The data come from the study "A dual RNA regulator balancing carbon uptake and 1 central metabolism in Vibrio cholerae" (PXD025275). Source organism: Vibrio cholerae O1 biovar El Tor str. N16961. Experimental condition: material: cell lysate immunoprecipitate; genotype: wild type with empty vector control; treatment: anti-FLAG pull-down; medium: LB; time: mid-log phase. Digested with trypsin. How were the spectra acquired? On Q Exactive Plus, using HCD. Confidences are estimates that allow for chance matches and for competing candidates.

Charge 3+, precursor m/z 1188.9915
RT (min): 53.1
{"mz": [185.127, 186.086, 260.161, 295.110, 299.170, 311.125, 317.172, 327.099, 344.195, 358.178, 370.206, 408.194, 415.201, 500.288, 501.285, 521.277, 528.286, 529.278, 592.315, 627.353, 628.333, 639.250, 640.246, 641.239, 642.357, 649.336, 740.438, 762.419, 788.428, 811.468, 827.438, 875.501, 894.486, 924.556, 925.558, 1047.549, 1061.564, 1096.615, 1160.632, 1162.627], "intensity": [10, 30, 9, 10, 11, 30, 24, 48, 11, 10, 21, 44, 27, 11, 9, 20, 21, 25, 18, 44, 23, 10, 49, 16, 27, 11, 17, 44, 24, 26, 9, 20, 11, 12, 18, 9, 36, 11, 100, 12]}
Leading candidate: M[Oxidation]FIIAGLLDAVPM[Oxidation]IGIVIALLFTFANPFVGQLAG - probable, 90%
PTMs: oxidation on M1 and oxidation on M13 | Molecular formula: C171H270N36O42S2 | Monoisotopic mass: 3563.9540 Da | Mass error: -0.4 ppm | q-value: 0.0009 | Protein: ATP synthase subunit c (atpE, Q9KNH0) | Taxon: Vibrio cholerae | Residues whose order the peaks leave open: M1-F2, D9-A10, P12-N26, P27-Q31, L32-G34
Explained peaks:
- y3+, 260.161
- b2+, 295.110
- int. GQL, 299.170
- b3-CH4SO+, 344.195
- int. PM[Oxidation]I, 358.178
- y4-H2O+, 370.206
- b3+, 408.194
- int. AVPM[Oxidation], 415.201
- b4+, 521.277
- int. PM[Oxidation]IGI, 528.286
- int. PFVGQ, 529.278
- b5+, 592.315
- int. PM[Oxidation]IGIV, 627.353
- int. PFVGQL, 642.357
- b6+, 649.336
- b7+, 762.419
- y8+, 788.428
- b8+, 875.501
- b10+, 1061.564
- b11+, 1160.632